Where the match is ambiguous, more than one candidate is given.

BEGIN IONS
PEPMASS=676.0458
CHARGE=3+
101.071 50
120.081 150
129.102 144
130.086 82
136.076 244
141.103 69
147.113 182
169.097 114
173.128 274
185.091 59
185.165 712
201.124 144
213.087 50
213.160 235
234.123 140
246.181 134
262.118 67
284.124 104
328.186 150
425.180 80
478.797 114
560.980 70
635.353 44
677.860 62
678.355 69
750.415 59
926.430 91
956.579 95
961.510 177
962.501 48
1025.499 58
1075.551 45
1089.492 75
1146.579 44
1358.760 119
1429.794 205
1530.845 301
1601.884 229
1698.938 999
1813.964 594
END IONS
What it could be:
1. VIDPATATSVDLRDINVVK, 0.99
Formula: C88H152N24O30
Precursor error: +2.4 ppm
Intensity explained: 74%
Bonds covered: 10 of 18
From protein: T-complex protein 1 subunit delta (cct4, Q6PH46)
Position in protein: 188-206
Species: Danio rerio
Labelled peaks:
- 1698.938: y16
- 185.165: a2
- 1813.964: y17
- 1530.845: y14
- 173.128: y3^2+
- 213.160: b2
- 1601.884: y15
- 1429.794: y13
- 147.113: y1
- 328.186: b3
- 129.102: y1-18
- 246.181: y2
- 1358.760: y12
- 478.797: y8^2+
- 169.097: internal-PA
- 284.124: internal-DPA
- 956.579: y8
- 130.086: y1-17
- 141.103: internal-PA-28
- 185.091: internal-DP-28
- 213.087: internal-DP

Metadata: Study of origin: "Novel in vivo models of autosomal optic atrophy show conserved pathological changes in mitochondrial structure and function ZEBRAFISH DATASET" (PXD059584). Origin (species): Danio rerio. Sample details: material: larval heads. The peptides result from digestion with trypsin. Mass spectrometer used: Q Exactive. Note that fragments of known charge are reported as if singly charged.